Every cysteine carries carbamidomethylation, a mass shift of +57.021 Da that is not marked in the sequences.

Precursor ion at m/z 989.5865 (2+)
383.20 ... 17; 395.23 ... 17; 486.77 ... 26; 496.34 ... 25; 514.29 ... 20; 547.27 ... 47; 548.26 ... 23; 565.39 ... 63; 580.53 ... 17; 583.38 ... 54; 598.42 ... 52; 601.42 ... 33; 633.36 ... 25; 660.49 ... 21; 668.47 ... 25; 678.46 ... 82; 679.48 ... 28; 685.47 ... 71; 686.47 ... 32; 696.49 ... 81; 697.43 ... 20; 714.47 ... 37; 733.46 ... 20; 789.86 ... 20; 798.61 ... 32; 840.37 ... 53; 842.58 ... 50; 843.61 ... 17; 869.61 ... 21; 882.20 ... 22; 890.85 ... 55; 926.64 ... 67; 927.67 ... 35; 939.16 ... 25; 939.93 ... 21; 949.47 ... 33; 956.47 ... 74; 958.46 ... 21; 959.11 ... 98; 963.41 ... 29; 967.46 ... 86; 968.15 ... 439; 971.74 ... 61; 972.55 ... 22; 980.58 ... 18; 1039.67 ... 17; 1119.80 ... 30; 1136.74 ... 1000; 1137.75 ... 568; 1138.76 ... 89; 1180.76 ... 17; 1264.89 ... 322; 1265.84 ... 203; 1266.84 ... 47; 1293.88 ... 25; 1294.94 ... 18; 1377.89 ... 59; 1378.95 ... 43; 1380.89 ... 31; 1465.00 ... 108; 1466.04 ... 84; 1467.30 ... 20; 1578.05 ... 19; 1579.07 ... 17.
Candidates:
#1 TPTTLSIKPLGAISPVLNR, 99%
Theoretical neutral mass: 1977.1623 Da | Backbone bonds with an ion: 11 of 18 | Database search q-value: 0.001 | Protein match: PDZ domain-containing protein 8 (Pdzd8, B9EJ80) | Taxon: Mus musculus | Residues whose order the peaks leave open: T3-L5, P9-L10, P15-R19
Annotated peaks: 598.42 is y5; 685.47 is y6; 798.61 is y7; 869.61 is y8; 926.64 is y9; 1136.74 is y11; 1264.89 is y12; 1377.89 is y13; 1465.00 is y14; 890.85 is y17++; 939.16 is y18++; 601.42 is b6; 714.47 is b7; 842.58 is b8; 1180.76 is b12; 1293.88 is b13; 1380.89 is b14; 668.47 is y6-NH3; 1119.80 is y11-NH3; 496.34 is b5-H2O; 583.38 is b6-H2O; 696.49 is b7-H2O; 697.43 is b7-H2O isotope; 843.61 is b8 isotope; 927.67 is y9 isotope; 1137.75 is y11 isotope; 1265.84 is y12 isotope; 1294.94 is b13 isotope; 1378.95 is y13 isotope; 1466.04 is y14 isotope

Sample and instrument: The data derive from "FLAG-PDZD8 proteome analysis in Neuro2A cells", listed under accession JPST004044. Taxonomy: Mus musculus. Conditions of this sample: strain: Neuro2A; material: cells; extract: FLAG immunoprecipitate. Cleaved with trypsin. Spectrometer: LTQ Orbitrap. MS2 resolution: low (0.5 m/z tolerance).